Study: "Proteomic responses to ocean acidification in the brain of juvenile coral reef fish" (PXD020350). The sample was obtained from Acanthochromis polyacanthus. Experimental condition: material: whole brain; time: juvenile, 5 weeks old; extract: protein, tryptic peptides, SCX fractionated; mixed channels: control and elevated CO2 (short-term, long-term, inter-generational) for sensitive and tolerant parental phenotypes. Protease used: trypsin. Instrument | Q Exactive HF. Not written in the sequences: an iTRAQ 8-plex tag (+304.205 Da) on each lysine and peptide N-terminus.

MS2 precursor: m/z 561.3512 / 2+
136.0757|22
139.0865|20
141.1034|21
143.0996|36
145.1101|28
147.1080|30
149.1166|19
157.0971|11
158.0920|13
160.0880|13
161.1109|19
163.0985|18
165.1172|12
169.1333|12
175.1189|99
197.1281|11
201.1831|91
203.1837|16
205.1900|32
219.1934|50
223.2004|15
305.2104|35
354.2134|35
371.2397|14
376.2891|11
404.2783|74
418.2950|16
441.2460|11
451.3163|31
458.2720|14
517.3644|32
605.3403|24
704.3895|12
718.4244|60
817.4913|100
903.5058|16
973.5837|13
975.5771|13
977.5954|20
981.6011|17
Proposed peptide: VLFSPVR
Estimated confidence: very high
Neutral mass: 1120.688 Da
Residues whose order the peaks leave open: P5-V6
Assigned peaks:
  158.0920 y1-NH3
  175.1189 y1
  305.2104 tag ion
  354.2134 y3-NH3
  371.2397 y3
  376.2891 a1
  404.2783 b1
  441.2460 y4-NH3
  458.2720 y4
  517.3644 b2
  605.3403 y5
  718.4244 y6